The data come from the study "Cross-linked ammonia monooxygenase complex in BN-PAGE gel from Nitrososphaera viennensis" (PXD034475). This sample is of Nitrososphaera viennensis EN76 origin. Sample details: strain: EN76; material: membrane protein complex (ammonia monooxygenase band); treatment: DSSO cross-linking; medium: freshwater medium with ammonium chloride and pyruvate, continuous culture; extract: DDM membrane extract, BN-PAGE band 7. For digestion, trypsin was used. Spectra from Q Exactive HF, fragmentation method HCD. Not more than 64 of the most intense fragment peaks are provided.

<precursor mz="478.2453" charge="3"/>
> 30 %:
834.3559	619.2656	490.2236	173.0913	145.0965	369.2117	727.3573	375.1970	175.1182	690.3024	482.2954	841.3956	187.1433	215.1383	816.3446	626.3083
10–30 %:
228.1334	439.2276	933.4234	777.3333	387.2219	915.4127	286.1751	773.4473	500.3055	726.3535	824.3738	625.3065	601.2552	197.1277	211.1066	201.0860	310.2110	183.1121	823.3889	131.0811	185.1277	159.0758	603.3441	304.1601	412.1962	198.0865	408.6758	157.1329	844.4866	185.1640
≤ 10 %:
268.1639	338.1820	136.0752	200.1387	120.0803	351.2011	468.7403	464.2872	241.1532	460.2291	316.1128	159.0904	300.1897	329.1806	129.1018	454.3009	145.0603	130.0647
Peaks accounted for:
ion	m/z
y8	834.36
y5	619.27
y4	490.22
b2	173.09
a2	145.10
b4-H2O	369.21
y3	375.20
y1	175.12
y6	690.30
b5-H2O	482.30
int. LT-CO	187.14
int. LT	215.14
y8-H2O	816.34
y9	933.42
y7	777.33
b4	387.22
y9-H2O	915.41
b3	286.18
b5	500.31
y5-H2O	601.26
int. LT-H2O	197.13
int. AE	201.09
int. SA-CO	131.08
int. AL	185.13
int. SA	159.08
y2	304.16
y8-H2O++	408.68
int. AL-CO	157.13
b3-H2O	268.16
int. AED	316.11
int. GS	145.06
Top hit: TALTIVGSAEDAER
Match confidence: 0.99
Alternative assignments: -
Modified residues: none
Error: -4.5 ppm
Share of listed intensity explained: 68%
Protein: A-type ATP synthase subunit I (atpI, A0A060HN12)
Organism: Nitrososphaera viennensis
Neutral mass: 1431.714 Da